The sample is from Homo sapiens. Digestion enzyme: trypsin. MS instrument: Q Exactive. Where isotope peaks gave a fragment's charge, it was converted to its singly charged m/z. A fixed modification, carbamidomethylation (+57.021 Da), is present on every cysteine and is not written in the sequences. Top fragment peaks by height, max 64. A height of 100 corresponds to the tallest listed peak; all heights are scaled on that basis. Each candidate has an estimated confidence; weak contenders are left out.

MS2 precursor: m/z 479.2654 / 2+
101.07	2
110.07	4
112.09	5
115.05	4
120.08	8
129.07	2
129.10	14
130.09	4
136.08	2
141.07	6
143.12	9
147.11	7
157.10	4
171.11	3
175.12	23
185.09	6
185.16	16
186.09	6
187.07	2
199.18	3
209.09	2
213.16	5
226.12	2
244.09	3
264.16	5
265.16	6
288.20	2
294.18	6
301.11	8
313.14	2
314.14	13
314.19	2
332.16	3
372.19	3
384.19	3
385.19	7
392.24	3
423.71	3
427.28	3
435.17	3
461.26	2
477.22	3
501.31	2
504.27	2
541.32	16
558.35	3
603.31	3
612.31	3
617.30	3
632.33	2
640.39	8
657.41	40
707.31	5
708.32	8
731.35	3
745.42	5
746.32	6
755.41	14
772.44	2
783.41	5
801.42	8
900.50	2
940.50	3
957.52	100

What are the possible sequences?
  NADVNRLR - 0.98

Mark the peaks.
R-17 immonium	112.09
y1	175.12
b2	186.09
y2	288.20
b3	301.11
y3-17	427.28
y4-17	541.32
y4	558.35
y5-17	640.39
y5	657.41
y6-17	755.41
y6	772.44
b7	783.41
parent	957.52

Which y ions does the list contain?
y1, y2, y4, y5 and y6.

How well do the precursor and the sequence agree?
theoretical_mz=479.2649; error=+1.1 ppm.

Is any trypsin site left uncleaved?
The sequence shows 1: after R6.

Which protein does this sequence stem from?
Zinc finger homeobox protein 3 (ZFHX3, Q15911), residues 1232 to 1239.